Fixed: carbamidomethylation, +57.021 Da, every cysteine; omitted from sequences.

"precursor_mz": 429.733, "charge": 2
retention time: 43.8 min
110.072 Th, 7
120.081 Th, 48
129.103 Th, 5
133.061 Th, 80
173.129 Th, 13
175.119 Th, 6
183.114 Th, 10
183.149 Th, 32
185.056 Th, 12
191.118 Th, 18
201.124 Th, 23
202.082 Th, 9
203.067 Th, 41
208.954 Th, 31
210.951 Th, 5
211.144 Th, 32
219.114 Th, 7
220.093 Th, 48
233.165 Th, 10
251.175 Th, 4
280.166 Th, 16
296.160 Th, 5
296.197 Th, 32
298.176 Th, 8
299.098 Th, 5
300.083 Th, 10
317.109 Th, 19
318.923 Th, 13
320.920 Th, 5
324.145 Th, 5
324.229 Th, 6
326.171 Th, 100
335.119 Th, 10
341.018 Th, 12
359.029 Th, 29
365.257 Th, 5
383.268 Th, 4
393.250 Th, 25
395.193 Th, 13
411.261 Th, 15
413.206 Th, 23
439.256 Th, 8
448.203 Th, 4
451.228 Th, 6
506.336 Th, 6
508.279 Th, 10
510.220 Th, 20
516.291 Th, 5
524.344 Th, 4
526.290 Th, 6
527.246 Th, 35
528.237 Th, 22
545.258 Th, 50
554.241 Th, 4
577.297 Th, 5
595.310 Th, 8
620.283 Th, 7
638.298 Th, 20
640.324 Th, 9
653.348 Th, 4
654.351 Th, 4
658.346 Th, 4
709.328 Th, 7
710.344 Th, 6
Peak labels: 133.061 [y1], 173.129 [a2], 183.114 [b2-H2O], 183.149 [internal IP-CO], 201.124 [b2], 202.082 [y2-H2O], 203.067 [y2-NH3], 211.144 [internal IP], 220.093 [y2], 280.166 [internal SIP-H2O], 296.197 [b3-H2O], 298.176 [internal SIP], 317.109 [y3-H2O], 324.229 [internal IPL], 326.171 [internal PLD], 335.119 [y3], 383.268 [a4], 393.250 [b4-H2O], 411.261 [b4], 413.206 [internal PLDS], 439.256 [internal IPLD], 448.203 [y4], 506.336 [b5-H2O], 524.344 [b5], 527.246 [y5-H2O], 528.237 [y5-NH3], 545.258 [y5], 658.346 [y6]
Peptide candidates:
1. ISIPLDSN (confidence 99%)
Theoretical neutral mass: 857.4494 Da | Cleavages seen: 6 of 7 | Observed mass: 857.451 Da | Order taken from the database: I1-S2

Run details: Sampled organism(s): Homo sapiens. Peptide fragmentation: HCD.